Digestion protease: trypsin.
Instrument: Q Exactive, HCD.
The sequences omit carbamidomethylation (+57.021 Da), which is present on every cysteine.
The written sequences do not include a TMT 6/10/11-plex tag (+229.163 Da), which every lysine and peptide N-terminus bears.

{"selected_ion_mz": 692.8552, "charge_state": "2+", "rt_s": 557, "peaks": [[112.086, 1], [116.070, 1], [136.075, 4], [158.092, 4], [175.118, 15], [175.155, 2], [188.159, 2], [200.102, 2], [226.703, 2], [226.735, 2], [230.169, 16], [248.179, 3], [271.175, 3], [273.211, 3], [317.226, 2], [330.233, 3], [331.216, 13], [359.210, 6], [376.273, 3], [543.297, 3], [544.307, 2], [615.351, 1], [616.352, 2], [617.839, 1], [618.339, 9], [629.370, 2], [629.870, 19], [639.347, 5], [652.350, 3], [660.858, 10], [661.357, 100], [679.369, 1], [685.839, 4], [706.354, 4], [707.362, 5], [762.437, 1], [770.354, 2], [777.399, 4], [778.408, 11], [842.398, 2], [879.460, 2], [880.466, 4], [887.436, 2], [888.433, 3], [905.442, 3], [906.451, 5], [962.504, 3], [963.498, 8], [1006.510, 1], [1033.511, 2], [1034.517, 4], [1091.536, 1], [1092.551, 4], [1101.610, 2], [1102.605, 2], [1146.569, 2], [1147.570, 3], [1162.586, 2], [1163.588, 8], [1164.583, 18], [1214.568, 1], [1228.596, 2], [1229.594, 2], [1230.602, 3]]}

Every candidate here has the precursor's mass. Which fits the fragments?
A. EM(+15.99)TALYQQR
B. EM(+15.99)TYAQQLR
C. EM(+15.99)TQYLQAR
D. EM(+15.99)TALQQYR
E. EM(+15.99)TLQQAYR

(B)

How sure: secure, 99%
Peak identities:
* 230.169 = intact tag
* 175.118 = y1
* 331.216 = a1
* 778.408 = y6
* 660.858 = precursor-CH4SO^2
* 359.210 = b1
* 777.399 = b5-CH4SO
* 706.354 = b4-CH4SO
* 136.075 = imm Y
* 158.092 = y1-NH3
* 962.504 = y8-CH4SO
* 905.442 = b6-CH4SO
* 271.175 = y2-NH3
* 543.297 = b3-CH4SO
* 544.307 = y4
* 770.354 = b4
* 879.460 = y7
* 1033.511 = b7-CH4SO
* 615.351 = y5
* 112.086 = imm R-NH3